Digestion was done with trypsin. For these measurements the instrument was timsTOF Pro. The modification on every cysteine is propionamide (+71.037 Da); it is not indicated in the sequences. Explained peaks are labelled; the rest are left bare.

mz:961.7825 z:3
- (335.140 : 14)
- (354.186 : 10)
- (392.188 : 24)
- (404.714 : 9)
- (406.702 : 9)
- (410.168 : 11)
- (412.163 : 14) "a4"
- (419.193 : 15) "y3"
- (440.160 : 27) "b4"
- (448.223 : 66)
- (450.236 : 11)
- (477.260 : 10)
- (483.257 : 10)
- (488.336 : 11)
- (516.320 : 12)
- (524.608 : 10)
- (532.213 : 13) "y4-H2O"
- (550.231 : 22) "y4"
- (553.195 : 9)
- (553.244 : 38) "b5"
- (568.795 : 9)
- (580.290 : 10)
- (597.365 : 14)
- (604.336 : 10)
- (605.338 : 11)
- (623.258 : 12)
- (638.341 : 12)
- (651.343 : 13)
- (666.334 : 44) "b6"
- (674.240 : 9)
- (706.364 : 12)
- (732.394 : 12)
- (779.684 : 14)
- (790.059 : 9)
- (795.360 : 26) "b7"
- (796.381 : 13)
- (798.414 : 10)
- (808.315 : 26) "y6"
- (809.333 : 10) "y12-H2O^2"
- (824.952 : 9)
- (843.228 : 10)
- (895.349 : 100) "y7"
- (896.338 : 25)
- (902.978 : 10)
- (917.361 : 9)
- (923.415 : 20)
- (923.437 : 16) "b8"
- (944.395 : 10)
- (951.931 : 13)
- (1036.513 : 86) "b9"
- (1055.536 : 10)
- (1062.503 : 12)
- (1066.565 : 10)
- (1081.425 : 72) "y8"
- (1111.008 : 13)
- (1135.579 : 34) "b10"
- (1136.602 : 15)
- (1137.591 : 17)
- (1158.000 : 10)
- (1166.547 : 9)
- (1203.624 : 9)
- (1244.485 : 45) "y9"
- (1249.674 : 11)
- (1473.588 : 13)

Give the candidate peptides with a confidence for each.
  [Gln->pyro-Glu]-QPGCLLEQLVLYDIYWSEEMEDR | very strong, 99%

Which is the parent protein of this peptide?
Ribonuclease inhibitor (RNH1, P13489), residues 424 to 446.

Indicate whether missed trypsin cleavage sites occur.
No.